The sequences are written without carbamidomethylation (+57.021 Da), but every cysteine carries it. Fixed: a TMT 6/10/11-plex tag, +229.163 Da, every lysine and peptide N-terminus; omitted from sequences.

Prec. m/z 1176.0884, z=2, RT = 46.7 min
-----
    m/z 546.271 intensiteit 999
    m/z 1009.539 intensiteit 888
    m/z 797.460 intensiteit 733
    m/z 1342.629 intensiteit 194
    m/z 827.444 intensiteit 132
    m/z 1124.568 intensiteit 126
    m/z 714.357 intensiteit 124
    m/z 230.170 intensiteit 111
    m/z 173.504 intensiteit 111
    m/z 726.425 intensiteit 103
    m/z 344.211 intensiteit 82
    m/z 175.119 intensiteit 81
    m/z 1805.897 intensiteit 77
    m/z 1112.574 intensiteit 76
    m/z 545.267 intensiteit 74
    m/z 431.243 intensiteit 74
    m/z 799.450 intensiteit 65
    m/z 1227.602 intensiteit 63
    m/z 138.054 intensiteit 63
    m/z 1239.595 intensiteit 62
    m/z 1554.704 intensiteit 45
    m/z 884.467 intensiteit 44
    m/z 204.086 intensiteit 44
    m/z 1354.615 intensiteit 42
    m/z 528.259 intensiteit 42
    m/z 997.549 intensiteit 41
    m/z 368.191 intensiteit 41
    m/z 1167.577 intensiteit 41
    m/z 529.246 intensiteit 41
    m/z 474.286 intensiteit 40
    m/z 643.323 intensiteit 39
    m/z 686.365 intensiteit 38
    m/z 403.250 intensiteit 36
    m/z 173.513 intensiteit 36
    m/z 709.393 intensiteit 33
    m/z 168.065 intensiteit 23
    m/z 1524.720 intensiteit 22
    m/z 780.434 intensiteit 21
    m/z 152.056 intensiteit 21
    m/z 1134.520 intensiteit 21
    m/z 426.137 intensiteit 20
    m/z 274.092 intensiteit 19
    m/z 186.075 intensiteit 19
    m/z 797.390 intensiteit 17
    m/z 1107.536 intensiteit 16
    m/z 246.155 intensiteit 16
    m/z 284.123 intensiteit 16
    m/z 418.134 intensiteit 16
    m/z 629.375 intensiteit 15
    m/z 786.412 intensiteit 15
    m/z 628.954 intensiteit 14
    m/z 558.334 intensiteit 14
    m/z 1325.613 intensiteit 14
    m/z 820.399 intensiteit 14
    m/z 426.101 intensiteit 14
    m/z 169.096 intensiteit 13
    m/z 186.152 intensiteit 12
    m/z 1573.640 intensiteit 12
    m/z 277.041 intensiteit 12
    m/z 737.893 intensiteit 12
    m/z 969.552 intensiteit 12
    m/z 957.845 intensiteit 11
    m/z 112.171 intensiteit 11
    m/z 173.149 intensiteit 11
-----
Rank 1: NSDPALGLDDDPDAPAAQLAR (confidence 0.99)
Modified residues: only the fixed ones; Chemical formula: C96[13C]4H160N27[15N]O37; Monoisotopic mass: 2350.1604 Da; Precursor error: +0.8 ppm; Matched intensity: 88%; Bond coverage: 17 of 20; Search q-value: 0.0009; Measured neutral mass: 2350.162 Da; Order taken from the database: P12-D13, A17-L19
Peak identities: b3+ at 546.271 | y10+ at 1009.539 | y8+ at 797.460 | b11+ at 1342.629 | b6+ at 827.444 | y11+ at 1124.568 | b5+ at 714.357 | cleaved tag at 230.170 | y7+ at 726.425 | b1+ at 344.211 | y1+ at 175.119 | y18+ at 1805.897 | b9+ at 1112.574 | b2+ at 431.243 | a6+ at 799.450 | b10+ at 1227.602 | y12+ at 1239.595 | b13+ at 1554.704 | b7+ at 884.467 | y13+ at 1354.615 | b3-H2O+ at 528.259 | b8+ at 997.549 | internal-PAAQ at 368.191 | prec-NH3++ at 1167.577 | b3-NH3+ at 529.246 | b4+ at 643.323 | a5+ at 686.365 | a2+ at 403.250 | y7-NH3+ at 709.393 | y15+ at 1524.720 | y8-NH3+ at 780.434 | y11-NH3+ at 1107.536 | y2+ at 246.155 | internal-DPA at 284.123 | y6+ at 629.375 | y5+ at 558.334 | b11-NH3+ at 1325.613 | internal-PA at 169.096 | a8+ at 969.552

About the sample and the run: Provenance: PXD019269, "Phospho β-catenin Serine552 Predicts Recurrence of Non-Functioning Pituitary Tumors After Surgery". The sample under study is from Homo sapiens. Sample conditions: material: pituitary tumour tissue; clinical group: non-functioning pituitary tumour; extract: TiO2 phosphopeptide enrichment; tmt channels: non-invasive/non-recurrent (126), invasive (127, 129), recurrent (130); fraction: bRPLC fraction 3. Peptides were generated by digestion with trypsin. Tandem mass spectra were obtained on LTQ Orbitrap by means of HCD fragmentation.